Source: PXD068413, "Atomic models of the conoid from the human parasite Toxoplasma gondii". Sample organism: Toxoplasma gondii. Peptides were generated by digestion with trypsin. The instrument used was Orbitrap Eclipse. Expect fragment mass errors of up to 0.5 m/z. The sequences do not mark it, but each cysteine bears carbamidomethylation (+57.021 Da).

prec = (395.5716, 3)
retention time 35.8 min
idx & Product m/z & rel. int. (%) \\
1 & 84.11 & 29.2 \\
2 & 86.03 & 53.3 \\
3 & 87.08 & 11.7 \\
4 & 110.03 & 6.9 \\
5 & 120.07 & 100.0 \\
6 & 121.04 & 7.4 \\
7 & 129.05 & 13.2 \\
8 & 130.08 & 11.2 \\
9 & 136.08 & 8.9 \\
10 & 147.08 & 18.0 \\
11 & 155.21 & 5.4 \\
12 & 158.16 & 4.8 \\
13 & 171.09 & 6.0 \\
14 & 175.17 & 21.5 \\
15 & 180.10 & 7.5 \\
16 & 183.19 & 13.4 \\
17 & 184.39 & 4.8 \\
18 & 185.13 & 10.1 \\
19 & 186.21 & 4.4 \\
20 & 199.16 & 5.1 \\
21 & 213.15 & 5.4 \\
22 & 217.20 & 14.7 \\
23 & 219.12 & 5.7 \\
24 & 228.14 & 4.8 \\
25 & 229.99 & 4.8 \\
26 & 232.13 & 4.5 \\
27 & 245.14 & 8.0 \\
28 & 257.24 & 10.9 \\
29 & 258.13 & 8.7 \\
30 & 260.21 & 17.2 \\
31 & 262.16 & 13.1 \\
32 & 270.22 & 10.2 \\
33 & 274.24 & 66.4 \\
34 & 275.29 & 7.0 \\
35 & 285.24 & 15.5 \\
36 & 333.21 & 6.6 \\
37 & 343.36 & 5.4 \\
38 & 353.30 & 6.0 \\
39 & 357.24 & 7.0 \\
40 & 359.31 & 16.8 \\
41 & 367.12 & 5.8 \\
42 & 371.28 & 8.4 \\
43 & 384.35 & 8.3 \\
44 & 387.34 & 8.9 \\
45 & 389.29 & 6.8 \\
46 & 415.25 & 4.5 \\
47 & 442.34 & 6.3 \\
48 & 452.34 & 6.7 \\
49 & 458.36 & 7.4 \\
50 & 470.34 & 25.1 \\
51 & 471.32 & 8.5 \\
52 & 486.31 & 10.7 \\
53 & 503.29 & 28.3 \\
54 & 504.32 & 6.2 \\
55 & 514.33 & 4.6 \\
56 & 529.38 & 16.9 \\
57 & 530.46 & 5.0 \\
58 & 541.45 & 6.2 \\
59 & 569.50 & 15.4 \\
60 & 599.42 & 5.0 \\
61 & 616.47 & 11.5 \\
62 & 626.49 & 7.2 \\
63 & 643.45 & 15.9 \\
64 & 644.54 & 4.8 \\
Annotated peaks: imm. L/I 86.03, y1-NH3 158.16, y1 175.17, y2-NH3 257.24, y2 274.24, b5^2 285.24, a3 343.36, b3-H2O 353.30, b3 371.28, y3 389.29, b4-H2O 452.34, b4 470.34, b4 iso1 471.32, y4-NH3 486.31, y4 503.29, y4 iso1 504.32, b5 569.50, y5 616.47
Assignment: KELVVLNDVR (99%)
Modified residues: none
Chemical formula: C52H93N15O16
Theoretical neutral mass: 1183.6925 Da
Mass error: +0.4 ppm
Share of listed intensity explained: 38%
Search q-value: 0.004
From protein: Cytochrome p450 superfamily protein (TGME49_315770, S8EQL7)
Species: Toxoplasma gondii
Measured neutral mass: 1183.693 Da
Residues whose order the peaks leave open: K1-L3